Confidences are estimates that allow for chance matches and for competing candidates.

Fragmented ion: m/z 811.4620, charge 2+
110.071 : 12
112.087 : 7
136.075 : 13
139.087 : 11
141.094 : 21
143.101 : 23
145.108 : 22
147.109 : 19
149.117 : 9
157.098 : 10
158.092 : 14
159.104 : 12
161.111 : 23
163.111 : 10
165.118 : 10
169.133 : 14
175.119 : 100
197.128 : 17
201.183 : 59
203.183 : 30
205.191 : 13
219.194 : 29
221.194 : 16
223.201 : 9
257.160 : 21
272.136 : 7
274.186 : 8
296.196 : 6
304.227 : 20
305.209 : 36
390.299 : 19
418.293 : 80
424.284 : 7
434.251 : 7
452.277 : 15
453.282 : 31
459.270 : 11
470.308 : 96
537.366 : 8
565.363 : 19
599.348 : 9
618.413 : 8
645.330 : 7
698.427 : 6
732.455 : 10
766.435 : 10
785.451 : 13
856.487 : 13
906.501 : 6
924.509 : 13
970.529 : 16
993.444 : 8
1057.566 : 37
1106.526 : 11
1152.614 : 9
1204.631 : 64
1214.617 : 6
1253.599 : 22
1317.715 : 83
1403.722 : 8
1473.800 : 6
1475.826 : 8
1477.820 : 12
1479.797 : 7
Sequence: [iTRAQ8plex]-LFSNASVEPVVR
Match probability: 0.99
PTMs: an iTRAQ 8-plex tag on the N-terminus; Chemical formula: C66[13C]7H120N19[15N]O21; Bonds covered: 10 of 11; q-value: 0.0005; Neutral mass: 1620.909 Da; Residues whose order the peaks leave open: P9-V10
Fragment annotation: 112.087 is imm R-NH3; 158.092 is y1-NH3+; 169.133 is internal PV-CO; 175.119 is y1+; 197.128 is internal PV; 257.160 is y2-NH3+; 274.186 is y2+; 296.196 is internal PVV; 390.299 is a1+; 418.293 is b1+; 453.282 is y4-NH3+; 470.308 is y4+; 537.366 is a2+; 565.363 is b2+; 599.348 is y5+; 698.427 is y6+; 766.435 is b4+; 785.451 is y7+; 856.487 is y8+; 906.501 is b6-H2O+; 924.509 is b6+; 970.529 is y9+; 1057.566 is y10+; 1152.614 is b8+; 1204.631 is y11+

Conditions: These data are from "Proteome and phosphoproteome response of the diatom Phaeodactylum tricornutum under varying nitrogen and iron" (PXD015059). The sample is from Phaeodactylum tricornutum. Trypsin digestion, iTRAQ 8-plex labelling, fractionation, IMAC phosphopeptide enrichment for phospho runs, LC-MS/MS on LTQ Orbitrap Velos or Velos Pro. The sample: material: cells. Proteolysis: trypsin. Run on LTQ Orbitrap Velos.